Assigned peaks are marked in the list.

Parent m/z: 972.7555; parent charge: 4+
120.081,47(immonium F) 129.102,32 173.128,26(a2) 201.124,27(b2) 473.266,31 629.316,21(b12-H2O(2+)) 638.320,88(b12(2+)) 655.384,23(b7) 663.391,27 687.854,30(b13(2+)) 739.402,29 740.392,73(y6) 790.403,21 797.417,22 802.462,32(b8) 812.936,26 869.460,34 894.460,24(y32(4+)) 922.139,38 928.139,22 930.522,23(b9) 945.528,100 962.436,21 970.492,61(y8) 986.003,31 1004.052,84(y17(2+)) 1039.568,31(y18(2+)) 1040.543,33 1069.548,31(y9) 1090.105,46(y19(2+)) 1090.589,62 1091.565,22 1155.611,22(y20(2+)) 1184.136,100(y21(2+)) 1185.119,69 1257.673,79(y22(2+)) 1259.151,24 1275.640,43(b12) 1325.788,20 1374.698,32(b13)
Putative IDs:
* SLIGRGAFQETDVFGMTAPIVKHSYLVTEPEELPR (prob. 90%)
Mods: none | Theoretical neutral mass: 3886.9928 Da | Error: +0.0 ppm | Bond coverage: 15 of 34 | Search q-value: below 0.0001 | Source protein: Acetolactate synthase (Amuc_1650, B2UM25) | Residues: 118-152

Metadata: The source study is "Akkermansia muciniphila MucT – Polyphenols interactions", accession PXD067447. Origin (species): Akkermansia muciniphila ATCC BAA-835. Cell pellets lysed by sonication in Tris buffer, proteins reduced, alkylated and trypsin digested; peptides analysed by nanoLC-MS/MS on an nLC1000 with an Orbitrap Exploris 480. Experimental condition: strain: MucT (ATCC BAA-835); material: cells; medium: basal medium; treatment: vehicle control; time: 21 h. Digestion of the proteins employed trypsin. Instrument and fragmentation method: Orbitrap Exploris 480, HCD.